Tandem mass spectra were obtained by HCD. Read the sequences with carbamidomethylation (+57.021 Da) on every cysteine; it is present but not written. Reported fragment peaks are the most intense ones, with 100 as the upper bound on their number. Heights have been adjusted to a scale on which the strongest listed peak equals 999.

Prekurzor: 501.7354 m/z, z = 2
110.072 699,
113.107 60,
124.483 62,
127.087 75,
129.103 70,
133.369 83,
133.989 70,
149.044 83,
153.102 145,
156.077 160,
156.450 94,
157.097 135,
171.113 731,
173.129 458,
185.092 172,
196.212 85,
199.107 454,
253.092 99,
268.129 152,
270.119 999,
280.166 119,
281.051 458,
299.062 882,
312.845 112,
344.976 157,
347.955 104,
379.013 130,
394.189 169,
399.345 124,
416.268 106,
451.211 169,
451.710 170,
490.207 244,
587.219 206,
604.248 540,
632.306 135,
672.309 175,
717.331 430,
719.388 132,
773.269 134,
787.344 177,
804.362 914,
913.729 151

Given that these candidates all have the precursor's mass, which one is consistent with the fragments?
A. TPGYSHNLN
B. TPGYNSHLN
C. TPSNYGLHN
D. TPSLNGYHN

Answer D: TPSLNGYHN. Matching b and y ions: 3 for A, 3 for B, 5 for C and 7 for D.

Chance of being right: 99%
Peak identities: y2 (270.119), y4 (490.207), y5 (604.248), y6 (717.331), y7 (804.362), y8++ (451.211), b2 (199.107), y2-NH3 (253.092), y5-NH3 (587.219), y7-NH3 (787.344), b3-H2O (268.129), a2 (171.113), internal-PS-CO (157.097), internal-PS (185.092), internal-PSLNGY (632.306), H immonium (110.072), y8++ isotope (451.710)